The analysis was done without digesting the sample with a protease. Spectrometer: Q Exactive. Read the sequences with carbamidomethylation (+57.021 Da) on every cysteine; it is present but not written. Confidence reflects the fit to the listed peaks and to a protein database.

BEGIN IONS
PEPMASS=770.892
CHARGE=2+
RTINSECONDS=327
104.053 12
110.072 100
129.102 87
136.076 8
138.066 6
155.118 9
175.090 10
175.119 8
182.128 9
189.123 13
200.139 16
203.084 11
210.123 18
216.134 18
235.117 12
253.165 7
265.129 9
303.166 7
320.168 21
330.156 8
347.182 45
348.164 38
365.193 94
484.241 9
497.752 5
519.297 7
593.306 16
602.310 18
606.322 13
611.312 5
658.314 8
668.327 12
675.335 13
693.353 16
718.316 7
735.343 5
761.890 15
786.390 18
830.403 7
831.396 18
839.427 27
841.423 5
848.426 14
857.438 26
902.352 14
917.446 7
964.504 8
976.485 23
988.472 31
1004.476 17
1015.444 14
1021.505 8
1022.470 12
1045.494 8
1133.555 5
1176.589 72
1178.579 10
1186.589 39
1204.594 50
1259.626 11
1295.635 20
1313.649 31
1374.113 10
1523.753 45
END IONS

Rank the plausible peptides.
QVHPDTGISSKAMGI (firm, 99%)

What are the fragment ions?
110.072 (imm(H)), 365.193 (b(3)), 1176.589 (y(12)), 1204.594 (b(12)-NH3), 347.182 (y(7)²⁺), 348.164 (b(3)-NH3), 1313.649 (y(13)), 320.168 (y(3)), 1295.635 (y(13)-H2O), 602.310 (b(12)-H2O²⁺), 216.134 (int(SK)), 210.123 (b(2)-H2O), 831.396 (b(8)-NH3), 1004.476 (b(10)-H2O), 693.353 (y(7)), 200.139 (a(2)), 761.890 (precursor-H2O²⁺), 848.426 (b(8)), 606.322 (y(6)), 189.123 (y(2)), 104.053 (imm(M)), 668.327 (b(13)-NH3²⁺), 1022.470 (b(10)), 235.117 (int(HP)), 203.084 (int(AM)), 175.090 (int(AM-CO)), 484.241 (int(PDTGI)), 964.504 (y(10)), 519.297 (y(5)), 830.403 (b(8)-H2O), 303.166 (int(SSK)), 917.446 (b(9)-H2O), 718.316 (b(7)-NH3), 1133.555 (b(11)-NH3), 735.343 (b(7)), 611.312 (b(12)²⁺)

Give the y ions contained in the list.
y2, y3, y5, y6, y7, y10, y12 and y13.

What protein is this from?
H2B.U histone 2 (H2bu2, Q9D2U9), residues 48 to 62 (shared; other genes: 14).